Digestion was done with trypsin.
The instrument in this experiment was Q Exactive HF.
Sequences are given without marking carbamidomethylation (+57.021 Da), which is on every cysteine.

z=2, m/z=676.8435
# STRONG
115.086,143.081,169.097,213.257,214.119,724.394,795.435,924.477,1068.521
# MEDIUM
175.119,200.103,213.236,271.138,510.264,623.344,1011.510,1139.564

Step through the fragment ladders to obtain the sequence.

A precursor at m/z 676.8435 with charge 2+ means a neutral mass of 1351.672 Da.

With water plus a proton (19.018) as the starting point, the y ladder from the C-terminus reads:
y1 175.119: +156.101 = R
y ion 510.264: +335.145 = unidentified residues
y ion 623.344: +113.080 = L/I
y ion 724.394: +101.050 = T
y ion 795.435: +71.041 = A
y ion 924.477: +129.042 = E
y ion 1011.510: +87.033 = S
y ion 1068.521: +57.011 = G
y ion 1139.564: +71.043 = A
What remains between the final y ion and the whole peptide (MH+)? 213.12 = possibly G + R, or N + V (order not shown)

Reading the b ions from the N-terminus, with a proton (1.007) as the start:
b2 143.081: +142.074 = perhaps A + A
b3 214.119: +71.038 = A

Together the steps give <gap 142.074>AAGSEATL<gap 335.145>R, with each open stretch written as its mass. Any L could be I.

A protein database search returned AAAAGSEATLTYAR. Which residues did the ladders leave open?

- AA: calculated 142.074, observed 142.074
- TYA: calculated 335.148, observed 335.145
Whole peptide: calculated 1351.673 Da, measured 1351.672.

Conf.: 99%
Annotated peaks: b2+ (143.081) | b3+ (214.119) | a2+ (115.086) | y10+ (1068.521) | y7+ (795.435) | y6+ (724.394) | y8+ (924.477) | y11+ (1139.564) | y9+ (1011.510) | y1+ (175.119) | y5+ (623.344) | y4+ (510.264) | internal-AAAG (271.138) | internal-AAG (200.103)